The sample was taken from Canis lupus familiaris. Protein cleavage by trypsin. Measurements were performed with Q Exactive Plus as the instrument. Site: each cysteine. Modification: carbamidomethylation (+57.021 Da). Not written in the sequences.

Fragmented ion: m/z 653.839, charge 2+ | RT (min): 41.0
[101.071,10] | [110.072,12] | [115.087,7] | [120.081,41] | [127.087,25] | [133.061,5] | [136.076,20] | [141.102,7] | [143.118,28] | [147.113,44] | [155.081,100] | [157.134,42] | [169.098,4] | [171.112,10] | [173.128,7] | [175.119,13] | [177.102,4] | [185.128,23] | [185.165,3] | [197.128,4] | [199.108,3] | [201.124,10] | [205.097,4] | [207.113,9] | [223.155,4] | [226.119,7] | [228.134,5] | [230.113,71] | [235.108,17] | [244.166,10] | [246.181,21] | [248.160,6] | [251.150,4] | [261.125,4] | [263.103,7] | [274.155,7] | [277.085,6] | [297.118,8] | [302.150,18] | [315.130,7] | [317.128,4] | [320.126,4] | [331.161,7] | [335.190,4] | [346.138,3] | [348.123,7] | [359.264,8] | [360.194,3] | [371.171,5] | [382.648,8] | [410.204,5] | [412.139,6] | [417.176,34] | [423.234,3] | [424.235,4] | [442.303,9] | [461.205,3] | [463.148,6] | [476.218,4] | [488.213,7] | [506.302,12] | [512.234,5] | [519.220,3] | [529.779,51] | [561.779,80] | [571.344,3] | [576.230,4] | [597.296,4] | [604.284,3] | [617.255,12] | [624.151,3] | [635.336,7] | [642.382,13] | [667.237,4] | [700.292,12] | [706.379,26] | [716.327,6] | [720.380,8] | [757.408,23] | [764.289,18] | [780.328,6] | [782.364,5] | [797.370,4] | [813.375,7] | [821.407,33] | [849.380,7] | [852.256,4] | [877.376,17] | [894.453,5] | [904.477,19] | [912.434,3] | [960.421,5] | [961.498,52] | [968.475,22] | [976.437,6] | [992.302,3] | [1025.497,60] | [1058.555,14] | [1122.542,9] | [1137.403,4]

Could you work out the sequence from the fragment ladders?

Given a precursor m/z of 653.839 and a charge of 2+, the neutral mass equals 1305.663 Da.

Reading from the C-terminal end, the y series starts at water plus a proton (19.018):
y1 147.113: +128.095 = K
y2 246.181: +99.068 = V
y3 359.264: +113.083 = L/I
y4 506.302: +147.038 = M(+15.99)
y5 635.336: +129.034 = E
y6 706.379: +71.043 = A
y7 821.407: +115.028 = D
y8 968.475: +147.068 = F
y9 1025.497: +57.022 = G
y10 1122.542: +97.045 = P
From the last y ion up to MH+: 184.13 = a gap that could be A + L/I

That gives [184.13 Da]PGFDAEM(ox)LVK; these steps do not settle the rest. Each L may be isoleucine.

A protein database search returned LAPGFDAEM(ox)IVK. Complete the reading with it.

The gap of 184.13 is LA, calculated 184.121.
Its calculated mass is 1305.664 Da, and the precursor gives 1305.663.

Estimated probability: 0.99
Assigned peaks: 120.081 is Imm-F, 147.113 is y1, 157.134 is a2, 185.128 is b2, 226.119 is int(APG), 246.181 is y2, 302.150 is int(PGF), 320.126 is int(GFD), 348.123 is int(AEM(ox)), 359.264 is y3, 360.194 is int(M(ox)IV), 417.176 is int(PGFD), 442.303 is y4-CH4SO, 461.205 is int(AEM(ox)I), 463.148 is int(DAEM(ox)), 488.213 is int(PGFDA), 506.302 is y4, 529.779 is y10-CH4SO 2+, 561.779 is y10 2+, 571.344 is y5-CH4SO, 597.296 is y11 2+, 617.255 is int(PGFDAE), 635.336 is y5, 642.382 is y6-CH4SO, 706.379 is y6, 757.408 is y7-CH4SO, 821.407 is y7, 904.477 is y8-CH4SO, 961.498 is y9-CH4SO, 968.475 is y8, 1025.497 is y9, 1058.555 is y10-CH4SO, 1122.542 is y10